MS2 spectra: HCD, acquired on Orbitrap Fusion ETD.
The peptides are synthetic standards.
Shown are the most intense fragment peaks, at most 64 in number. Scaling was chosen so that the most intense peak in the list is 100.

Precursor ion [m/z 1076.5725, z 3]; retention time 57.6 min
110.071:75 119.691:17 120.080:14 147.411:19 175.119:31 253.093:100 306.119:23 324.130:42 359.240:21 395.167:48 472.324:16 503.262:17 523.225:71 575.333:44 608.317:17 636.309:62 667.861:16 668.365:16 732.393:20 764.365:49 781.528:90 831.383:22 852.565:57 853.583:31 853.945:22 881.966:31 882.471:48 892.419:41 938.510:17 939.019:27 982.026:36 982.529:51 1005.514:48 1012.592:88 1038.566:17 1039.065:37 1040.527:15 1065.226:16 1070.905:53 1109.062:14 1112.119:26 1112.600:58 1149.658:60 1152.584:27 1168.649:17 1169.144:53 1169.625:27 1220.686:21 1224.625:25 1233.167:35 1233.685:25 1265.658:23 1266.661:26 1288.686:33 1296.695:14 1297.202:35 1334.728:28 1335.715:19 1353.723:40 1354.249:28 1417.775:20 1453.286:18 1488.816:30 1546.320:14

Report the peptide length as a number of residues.
Peptide length = 29 residues.

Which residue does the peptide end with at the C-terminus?
Arginine, symbol R.

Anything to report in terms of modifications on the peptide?
Yes, carbamidomethylation on C21.

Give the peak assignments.
y(1) at 175.119, y(3) at 359.240, y(4) at 472.324, y(7) at 781.528, y(8) at 852.565, y(9) at 1012.592, y(10) at 1149.658, y(10) 2+ at 575.333, y(11) at 1220.686, y(12) at 1334.728, y(12) 2+ at 667.861, y(13) 2+ at 732.393, y(16) 2+ at 881.966, y(17) 2+ at 938.510, y(18) 2+ at 982.026, y(19) 2+ at 1038.566, y(21) 2+ at 1168.649, y(23) 2+ at 1296.695, b(2) at 253.093, b(3) at 324.130, b(4) at 395.167, b(5) at 523.225, b(6) at 636.309, b(7) at 764.365, b(8) at 892.419, b(9) at 1005.514, b(9) 2+ at 503.262, b(10) at 1152.584, b(11) at 1265.658, b(3)-H2O at 306.119, a(6) at 608.317, parent-NH3 3+ at 1070.905, H immonium at 110.071, F immonium at 120.080, y(12) 2+ M+1 at 668.365, y(16) 2+ M+1 at 882.471, y(17) 2+ M+1 at 939.019, y(18) 2+ M+1 at 982.529, y(19) 2+ M+1 at 1039.065, b(11) M+1 at 1266.661, y(23) 2+ M+1 at 1297.202, y(12) M+1 at 1335.715

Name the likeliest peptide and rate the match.
HDAAQLQQLFLSLGLEENAHC[Carbamidomethyl]APVLLALR
Probability: 0.99